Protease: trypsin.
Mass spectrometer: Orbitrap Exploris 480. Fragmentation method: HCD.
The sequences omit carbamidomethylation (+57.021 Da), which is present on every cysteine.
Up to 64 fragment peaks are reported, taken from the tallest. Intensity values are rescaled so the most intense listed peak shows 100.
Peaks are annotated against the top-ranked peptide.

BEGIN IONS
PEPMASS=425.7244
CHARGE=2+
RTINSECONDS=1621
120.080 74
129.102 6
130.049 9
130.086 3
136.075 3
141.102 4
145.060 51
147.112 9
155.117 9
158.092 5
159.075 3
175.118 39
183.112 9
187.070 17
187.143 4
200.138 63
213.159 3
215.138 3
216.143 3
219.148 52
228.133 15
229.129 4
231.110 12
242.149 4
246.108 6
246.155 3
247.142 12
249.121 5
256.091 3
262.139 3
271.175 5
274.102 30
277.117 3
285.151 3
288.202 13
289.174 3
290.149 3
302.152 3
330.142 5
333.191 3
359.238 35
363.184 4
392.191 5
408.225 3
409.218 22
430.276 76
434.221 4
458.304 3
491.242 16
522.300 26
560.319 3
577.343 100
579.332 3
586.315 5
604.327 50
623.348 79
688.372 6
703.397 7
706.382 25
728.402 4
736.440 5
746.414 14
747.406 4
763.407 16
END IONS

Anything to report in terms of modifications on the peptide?
Modifications to report: none.

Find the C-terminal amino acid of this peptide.
Arginine, i.e. R.

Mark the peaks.
120.08,immonium F
145.06,b2
158.09,y1-17
159.08,internal-GE-28
175.12,y1
187.07,internal-GE
246.11,a3
249.12,internal-EF-28
256.09,b3-18
271.18,y2-17
274.10,b3
277.12,internal-EF
288.20,y2
289.17,y5^2
290.15,internal-FAA
359.24,y3
430.28,y4
560.32,y5-17
577.34,y5
688.37,y6-18
706.38,y6
763.41,y7

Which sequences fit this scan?
SGEFAALR - 0.99

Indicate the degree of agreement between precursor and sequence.
With a calculated m/z of 425.7245, the error comes to -0.3 ppm.

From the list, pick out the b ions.
b2 and b3.